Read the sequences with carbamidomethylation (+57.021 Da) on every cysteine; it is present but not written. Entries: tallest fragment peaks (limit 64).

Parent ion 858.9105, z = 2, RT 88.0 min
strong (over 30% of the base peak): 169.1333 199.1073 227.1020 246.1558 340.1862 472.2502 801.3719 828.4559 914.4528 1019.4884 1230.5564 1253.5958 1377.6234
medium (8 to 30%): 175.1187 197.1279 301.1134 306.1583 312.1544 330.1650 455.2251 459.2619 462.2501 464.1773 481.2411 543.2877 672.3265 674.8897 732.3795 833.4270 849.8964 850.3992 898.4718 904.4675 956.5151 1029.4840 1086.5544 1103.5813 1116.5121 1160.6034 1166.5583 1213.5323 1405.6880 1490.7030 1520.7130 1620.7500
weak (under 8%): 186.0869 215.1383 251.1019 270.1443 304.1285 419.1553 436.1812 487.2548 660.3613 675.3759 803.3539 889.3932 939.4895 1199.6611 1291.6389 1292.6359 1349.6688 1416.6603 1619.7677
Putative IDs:
- PELFNSDIEEAPEAR (confident, 99%)
Elemental formula: C74H113N19O28
Monoisotopic mass: 1715.8002 Da
Share of listed intensity explained: 48%
Bonds covered: 12 of 14
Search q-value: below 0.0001
Protein: Uncharacterized protein (SPOA0410, Q5LKH1)
Location: 2-16
Protein's organism: Ruegeria pomeroyi
Precursor neutral mass: 1715.806 Da
Order taken from the database: P1-E2, P12-E13
Ion assignments: 175.1187 y1 | 199.1073 a2 | 227.1020 b2 | 246.1558 y2 | 340.1862 b3 | 455.2251 y4-NH3 | 459.2619 a4 | 472.2502 y4 | 487.2548 b4 | 543.2877 y5 | 672.3265 y6 | 801.3719 y7 | 803.3539 b7 | 849.8964 p-H2O^2 | 850.3992 p-NH3^2 | 914.4528 y8 | 1029.4840 y9 | 1116.5121 y10 | 1213.5323 y11-NH3 | 1230.5564 y11 | 1377.6234 y12 | 1490.7030 y13
Probable second peptide in the scan: GGADYSFDATGNVGVMR, charge 2, m/z 858.88; its peaks: 186.0869 b3 | 301.1134 b4 | 306.1583 y2 | 462.2501 y4 | 464.1773 b5 | 732.3795 y7 | 833.4270 y8 | 904.4675 y9 | 1019.4884 y10 | 1166.5583 y11 | 1253.5958 y12 | 1416.6603 y13

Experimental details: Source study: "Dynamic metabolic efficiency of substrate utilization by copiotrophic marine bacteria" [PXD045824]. Species listed for the study: Alteromonas macleodii and Ruegeria pomeroyi DSS-3. Conditions of this sample: strain: DSS-3; material: cells; medium: acetate. The peptides result from digestion with trypsin. Tandem mass spectra were obtained on Orbitrap Fusion.